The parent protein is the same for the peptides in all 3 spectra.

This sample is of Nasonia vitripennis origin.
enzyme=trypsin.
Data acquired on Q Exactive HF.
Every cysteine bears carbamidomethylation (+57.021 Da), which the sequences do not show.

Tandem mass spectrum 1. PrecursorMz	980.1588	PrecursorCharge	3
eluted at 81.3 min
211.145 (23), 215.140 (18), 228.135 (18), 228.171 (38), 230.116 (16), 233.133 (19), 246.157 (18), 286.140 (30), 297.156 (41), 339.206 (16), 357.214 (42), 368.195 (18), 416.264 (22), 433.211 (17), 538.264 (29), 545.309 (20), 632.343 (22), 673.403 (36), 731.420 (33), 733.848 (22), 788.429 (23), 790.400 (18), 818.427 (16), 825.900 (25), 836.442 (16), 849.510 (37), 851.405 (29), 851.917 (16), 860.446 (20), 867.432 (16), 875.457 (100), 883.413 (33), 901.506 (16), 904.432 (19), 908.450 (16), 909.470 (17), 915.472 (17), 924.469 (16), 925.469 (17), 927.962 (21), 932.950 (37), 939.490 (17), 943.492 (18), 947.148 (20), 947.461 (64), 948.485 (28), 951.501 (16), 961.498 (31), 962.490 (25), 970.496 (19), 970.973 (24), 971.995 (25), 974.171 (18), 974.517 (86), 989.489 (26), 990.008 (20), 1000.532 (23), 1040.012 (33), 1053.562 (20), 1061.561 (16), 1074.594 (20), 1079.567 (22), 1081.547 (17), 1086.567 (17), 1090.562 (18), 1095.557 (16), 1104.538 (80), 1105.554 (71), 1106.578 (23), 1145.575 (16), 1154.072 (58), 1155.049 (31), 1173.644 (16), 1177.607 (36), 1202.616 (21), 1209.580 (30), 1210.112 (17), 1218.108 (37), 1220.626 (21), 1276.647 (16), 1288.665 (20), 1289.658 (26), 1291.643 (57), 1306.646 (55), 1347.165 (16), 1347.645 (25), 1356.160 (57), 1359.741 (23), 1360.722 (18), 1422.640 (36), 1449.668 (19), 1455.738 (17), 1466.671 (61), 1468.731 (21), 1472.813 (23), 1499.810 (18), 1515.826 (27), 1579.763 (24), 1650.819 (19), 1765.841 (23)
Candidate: VKEFQVETIVDALCSNMVSDKEQLR
Certainty: very strong
Peak identities: 416.264 is y3; 545.309 is y4; 673.403 is y5; 788.429 is y6; 875.457 is y7; 974.517 is y8; 1105.554 is y9; 1306.646 is y11; 1466.671 is y12; 733.848 is y12²⁺; 1579.763 is y13; 1650.819 is y14; 825.900 is y14²⁺; 1765.841 is y15; 883.413 is y15²⁺; 932.950 is y16²⁺; 989.489 is y17²⁺; 1040.012 is y18²⁺; 1104.538 is y19²⁺; 1154.072 is y20²⁺; 1218.108 is y21²⁺; 1291.643 is y22²⁺; 1356.160 is y23²⁺; 228.171 is b2; 357.214 is b3; 632.343 is b5; 731.420 is b6; 860.446 is b7; 961.498 is b8; 1074.594 is b9; 1173.644 is b10; 1288.665 is b11; 1359.741 is b12; 1472.813 is b13; 1449.668 is y12-NH3; 1145.575 is y20-NH3²⁺; 1209.580 is y21-NH3²⁺; 1347.165 is y23-H2O²⁺; 1347.645 is y23-NH3²⁺; 211.145 is b2-NH3; 339.206 is b3-H2O; 943.492 is b8-H2O; 851.917 is b15-NH3²⁺; 908.450 is b16-H2O²⁺; 974.171 is parent-H2O³⁺; 215.140 is internal TI; 228.135 is internal QV; 286.140 is internal VDA; 1289.658 is b11 iso1

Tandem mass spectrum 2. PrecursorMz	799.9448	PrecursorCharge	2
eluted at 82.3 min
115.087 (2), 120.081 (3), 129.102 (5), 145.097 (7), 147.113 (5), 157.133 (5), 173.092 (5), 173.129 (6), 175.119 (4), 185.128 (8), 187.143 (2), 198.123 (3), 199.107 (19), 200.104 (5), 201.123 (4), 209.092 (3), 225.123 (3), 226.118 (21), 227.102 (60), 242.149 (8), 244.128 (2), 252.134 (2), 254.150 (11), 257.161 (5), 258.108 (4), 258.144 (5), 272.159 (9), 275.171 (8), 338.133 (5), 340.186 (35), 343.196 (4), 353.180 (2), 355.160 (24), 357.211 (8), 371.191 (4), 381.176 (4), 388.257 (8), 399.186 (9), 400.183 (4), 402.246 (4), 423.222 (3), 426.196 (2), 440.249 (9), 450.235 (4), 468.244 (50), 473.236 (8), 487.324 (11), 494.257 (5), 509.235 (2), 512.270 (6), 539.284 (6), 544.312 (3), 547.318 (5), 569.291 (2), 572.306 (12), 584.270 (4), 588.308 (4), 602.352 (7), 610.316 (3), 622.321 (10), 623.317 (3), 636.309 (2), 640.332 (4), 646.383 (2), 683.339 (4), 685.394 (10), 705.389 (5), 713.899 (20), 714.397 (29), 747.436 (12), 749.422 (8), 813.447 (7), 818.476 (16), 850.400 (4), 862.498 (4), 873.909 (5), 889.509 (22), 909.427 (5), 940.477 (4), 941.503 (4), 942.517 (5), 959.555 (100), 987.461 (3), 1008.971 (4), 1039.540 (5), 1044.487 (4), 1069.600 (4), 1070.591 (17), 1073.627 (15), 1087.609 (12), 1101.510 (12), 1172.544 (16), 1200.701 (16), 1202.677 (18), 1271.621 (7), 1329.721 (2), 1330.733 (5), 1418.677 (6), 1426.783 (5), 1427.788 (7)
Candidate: ATPELQPLFDVIQK
Certainty: very strong
Peak identities: 147.113 is y1; 275.171 is y2; 388.257 is y3; 487.324 is y4; 602.352 is y5; 749.422 is y6; 862.498 is y7; 959.555 is y8; 1087.609 is y9; 544.312 is y9²⁺; 1200.701 is y10; 1329.721 is y11; 1426.783 is y12; 713.899 is y12²⁺; 173.092 is b2; 399.186 is b4; 512.270 is b5; 640.332 is b6; 129.102 is y1-H2O; 257.161 is y2-H2O; 258.144 is y2-NH3; 942.517 is y8-NH3; 1069.600 is y9-H2O; 1070.591 is y9-NH3; 705.389 is y12-NH3²⁺; 252.134 is b3-H2O; 381.176 is b4-H2O; 494.257 is b5-H2O; 622.321 is b6-H2O; 145.097 is a2; 242.149 is a3; 371.191 is a4; 340.186 is internal PEL; 468.244 is internal PELQ; 473.236 is internal PLFD; 572.306 is internal PLFDV; 685.394 is internal PLFDVI; 120.081 is imm. F; 714.397 is y12²⁺ iso1
Looks chimeric with: ATPQEIAAATVTALSR, 2+, precursor 800.44. Ions: 175.119 is y1; 547.318 is y5; 646.383 is y6; 747.436 is y7; 818.476 is y8; 889.509 is y9; 1073.627 is y11; 1202.677 is y12; 1330.733 is y13; 1427.788 is y14

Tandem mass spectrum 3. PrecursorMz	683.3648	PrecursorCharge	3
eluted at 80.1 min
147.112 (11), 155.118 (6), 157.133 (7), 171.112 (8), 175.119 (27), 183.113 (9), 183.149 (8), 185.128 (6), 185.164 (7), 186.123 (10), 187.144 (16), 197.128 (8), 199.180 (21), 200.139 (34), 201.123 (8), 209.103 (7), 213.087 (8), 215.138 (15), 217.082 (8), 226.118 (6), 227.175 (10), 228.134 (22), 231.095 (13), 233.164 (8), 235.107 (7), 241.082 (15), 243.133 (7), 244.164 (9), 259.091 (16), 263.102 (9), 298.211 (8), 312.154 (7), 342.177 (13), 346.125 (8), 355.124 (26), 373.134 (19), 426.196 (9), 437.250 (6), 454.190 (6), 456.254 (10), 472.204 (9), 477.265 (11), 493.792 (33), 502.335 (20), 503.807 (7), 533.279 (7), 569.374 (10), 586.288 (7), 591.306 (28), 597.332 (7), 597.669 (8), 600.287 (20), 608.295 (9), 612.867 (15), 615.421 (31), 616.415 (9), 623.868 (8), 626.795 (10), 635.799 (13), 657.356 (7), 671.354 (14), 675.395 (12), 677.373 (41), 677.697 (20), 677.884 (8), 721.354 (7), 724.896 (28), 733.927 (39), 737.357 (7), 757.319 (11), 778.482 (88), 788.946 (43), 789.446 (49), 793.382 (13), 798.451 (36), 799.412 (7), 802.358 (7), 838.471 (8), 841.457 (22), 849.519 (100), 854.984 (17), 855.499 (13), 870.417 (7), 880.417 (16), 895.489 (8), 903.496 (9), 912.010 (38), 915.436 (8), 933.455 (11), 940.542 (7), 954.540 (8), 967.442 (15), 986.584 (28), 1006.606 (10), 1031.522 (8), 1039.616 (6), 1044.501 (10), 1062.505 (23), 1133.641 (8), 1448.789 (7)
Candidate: EENVKSDIFHAYITLLR
Certainty: very strong
Peak identities: 175.119 is y1; 502.335 is y4; 615.421 is y5; 778.482 is y6; 849.519 is y7; 986.584 is y8; 493.792 is y8²⁺; 1133.641 is y9; 623.868 is y10²⁺; 1448.789 is y12; 724.896 is y12²⁺; 788.946 is y13²⁺; 838.471 is y14²⁺; 895.489 is y15²⁺; 597.332 is y15³⁺; 259.091 is b2; 373.134 is b3; 472.204 is b4; 802.358 is b7; 915.436 is b8; 1062.505 is b9; 600.287 is b10²⁺; 635.799 is b11²⁺; 241.082 is b2-H2O; 355.124 is b3-H2O; 454.190 is b4-H2O; 1044.501 is b9-H2O; 626.795 is b11-H2O²⁺; 231.095 is a2; 677.697 is parent-NH3³⁺; 187.144 is internal IT-CO; 197.128 is internal IT-H2O; 199.180 is internal LL-CO; 209.103 is internal HA; 215.138 is internal IT; 227.175 is internal LL; 235.107 is internal AY; 597.669 is y15³⁺ iso1; 789.446 is y13²⁺ iso1

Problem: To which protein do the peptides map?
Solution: TATA-binding protein interacting (TIP20) domain-containing protein (A0A7M7G789).

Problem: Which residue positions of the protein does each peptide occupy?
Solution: VKEFQVETIVDALCSNMVSDKEQLR (79-103), EENVKSDIFHAYITLLR (388-404), ATPELQPLFDVIQK (1207-1220).

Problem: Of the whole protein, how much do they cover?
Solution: 56 of its 1236 residues (5%).